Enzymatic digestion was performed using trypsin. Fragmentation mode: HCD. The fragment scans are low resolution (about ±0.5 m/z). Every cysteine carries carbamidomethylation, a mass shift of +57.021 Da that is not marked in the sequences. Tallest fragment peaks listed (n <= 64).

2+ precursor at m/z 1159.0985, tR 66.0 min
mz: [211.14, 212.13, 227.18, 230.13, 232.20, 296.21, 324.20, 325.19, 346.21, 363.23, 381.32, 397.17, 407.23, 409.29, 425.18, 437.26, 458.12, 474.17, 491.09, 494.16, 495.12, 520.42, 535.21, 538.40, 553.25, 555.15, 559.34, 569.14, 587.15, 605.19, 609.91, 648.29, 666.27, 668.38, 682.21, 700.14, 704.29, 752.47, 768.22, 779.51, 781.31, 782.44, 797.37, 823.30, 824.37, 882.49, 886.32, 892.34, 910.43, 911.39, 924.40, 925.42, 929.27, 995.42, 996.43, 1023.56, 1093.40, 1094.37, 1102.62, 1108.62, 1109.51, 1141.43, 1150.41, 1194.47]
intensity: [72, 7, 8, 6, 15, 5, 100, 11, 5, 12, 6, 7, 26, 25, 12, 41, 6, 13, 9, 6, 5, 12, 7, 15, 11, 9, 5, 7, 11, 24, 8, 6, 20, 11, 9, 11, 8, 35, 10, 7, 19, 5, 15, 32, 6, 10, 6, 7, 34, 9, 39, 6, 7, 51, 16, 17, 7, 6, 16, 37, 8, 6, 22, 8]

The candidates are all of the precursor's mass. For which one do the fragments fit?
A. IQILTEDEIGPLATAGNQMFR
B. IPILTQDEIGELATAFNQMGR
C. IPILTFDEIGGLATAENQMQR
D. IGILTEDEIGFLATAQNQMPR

Option B, IPILTQDEIGELATAFNQMGR. For the b and y ions, the match counts are 9 for A, 21 for B, 7 for C and 3 for D.

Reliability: firm
Peak annotations: y2 at 232.20, y3 at 363.23, y4 at 491.09, y5 at 605.19, y6 at 752.47, y7 at 823.30, y8 at 924.40, y9 at 995.42, y10 at 1108.62, y10++ at 555.15, y13++ at 704.29, y20++ at 1102.62, b2 at 211.14, b3 at 324.20, b4 at 437.26, b5 at 538.40, b6 at 666.27, b7 at 781.31, b8 at 910.43, b9 at 1023.56, y3-NH3 at 346.21, y4-NH3 at 474.17, y5-H2O at 587.15, b5-H2O at 520.42, b6-H2O at 648.29, b8-H2O at 892.34, a3 at 296.21, a4 at 409.29, a8 at 882.49, prec-H2O++ at 1150.41, b7 isotope at 782.44, y7 isotope at 824.37, b8 isotope at 911.39, y8 isotope at 925.42, y9 isotope at 996.43, y10 isotope at 1109.51